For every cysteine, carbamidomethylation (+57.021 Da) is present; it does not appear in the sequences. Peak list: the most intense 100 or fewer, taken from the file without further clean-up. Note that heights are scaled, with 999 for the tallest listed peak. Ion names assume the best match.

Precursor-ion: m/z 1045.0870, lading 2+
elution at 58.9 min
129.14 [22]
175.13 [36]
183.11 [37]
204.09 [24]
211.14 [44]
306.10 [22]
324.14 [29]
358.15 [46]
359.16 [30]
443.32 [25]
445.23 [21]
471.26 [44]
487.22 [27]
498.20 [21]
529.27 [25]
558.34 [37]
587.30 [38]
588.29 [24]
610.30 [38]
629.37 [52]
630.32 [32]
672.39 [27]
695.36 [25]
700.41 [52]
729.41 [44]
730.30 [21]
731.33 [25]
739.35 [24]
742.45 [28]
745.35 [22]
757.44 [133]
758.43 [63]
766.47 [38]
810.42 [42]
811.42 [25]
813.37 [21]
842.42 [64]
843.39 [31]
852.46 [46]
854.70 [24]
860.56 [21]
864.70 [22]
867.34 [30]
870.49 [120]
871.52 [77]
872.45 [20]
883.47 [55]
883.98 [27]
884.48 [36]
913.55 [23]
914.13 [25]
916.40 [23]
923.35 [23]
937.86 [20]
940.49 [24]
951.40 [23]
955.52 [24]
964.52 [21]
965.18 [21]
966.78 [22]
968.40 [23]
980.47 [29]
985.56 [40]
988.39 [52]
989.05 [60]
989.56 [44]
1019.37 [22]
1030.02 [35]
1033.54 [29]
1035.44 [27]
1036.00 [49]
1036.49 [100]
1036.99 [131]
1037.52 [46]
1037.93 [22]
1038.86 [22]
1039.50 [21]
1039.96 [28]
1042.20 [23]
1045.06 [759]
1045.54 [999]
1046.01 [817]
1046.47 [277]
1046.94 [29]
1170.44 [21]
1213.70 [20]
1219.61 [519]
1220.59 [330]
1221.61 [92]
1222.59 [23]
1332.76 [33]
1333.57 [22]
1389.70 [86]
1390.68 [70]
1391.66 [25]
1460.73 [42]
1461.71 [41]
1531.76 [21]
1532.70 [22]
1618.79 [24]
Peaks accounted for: 175.13 y(1) +R; 487.22 y(4) +QIA; 871.52 y(8); 985.56 y(9) +N; 1219.61 y(11) +PH; 1332.76 y(12) +L; 1389.70 y(13) +G; 695.36 y(13)^2; 1460.73 y(14) +A; 1618.79 y(16) +SA; 810.42 y(16)^2; 883.47 y(17)^2 +F; 211.14 b(2) +IP; 324.14 b(3) +L; 471.26 b(4) +F; 629.37 b(6) +SA; 700.41 b(7) +A; 757.44 b(8) +G; 870.49 b(9) +L; 739.35 b(8)-18; 852.46 b(9)-18; 183.11 a(2); 443.32 a(4); 672.39 a(7); 729.41 a(8); 842.42 a(9); 1036.00 precursor-18^2; 758.43 b(8) 13C; 872.45 y(8) 13C; 1220.59 y(11) 13C; 1333.57 y(12) 13C; 1390.68 y(13) 13C; 1461.71 y(14) 13C
What it could be:
- IPLFSAAGLPHNE(me)IGAQIAR	low
Measured neutral mass: 2088.159 Da

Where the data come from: The proteins had been digested by trypsin. MS2 spectra: HCD, acquired on Orbitrap Fusion. Fragment tolerance: 0.5 m/z.